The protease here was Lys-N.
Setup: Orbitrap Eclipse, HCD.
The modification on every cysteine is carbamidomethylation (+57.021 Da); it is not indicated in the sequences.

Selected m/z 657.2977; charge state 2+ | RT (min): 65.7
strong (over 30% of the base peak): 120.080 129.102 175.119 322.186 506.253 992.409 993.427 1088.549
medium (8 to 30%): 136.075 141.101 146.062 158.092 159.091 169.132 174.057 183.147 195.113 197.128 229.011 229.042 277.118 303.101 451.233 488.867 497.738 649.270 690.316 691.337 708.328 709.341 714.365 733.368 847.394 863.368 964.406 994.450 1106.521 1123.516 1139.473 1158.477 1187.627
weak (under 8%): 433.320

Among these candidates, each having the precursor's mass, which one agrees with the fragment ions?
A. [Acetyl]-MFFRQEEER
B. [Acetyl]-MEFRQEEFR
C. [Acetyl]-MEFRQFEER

B

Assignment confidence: near certain, 99%
Ion assignments: {"120.080": "Imm-F", "146.062": "a1", "158.092": "y1-NH3", "174.057": "b1", "175.119": "y1", "277.118": "internal EF", "303.101": "b2", "322.186": "y2", "451.233": "y3", "497.738": "y7-NH3++", "506.253": "y7++", "690.316": "y5-H2O", "708.328": "y5", "847.394": "y6-NH3", "863.368": "b6", "992.409": "b7", "1123.516": "y8-NH3", "1139.473": "b8"}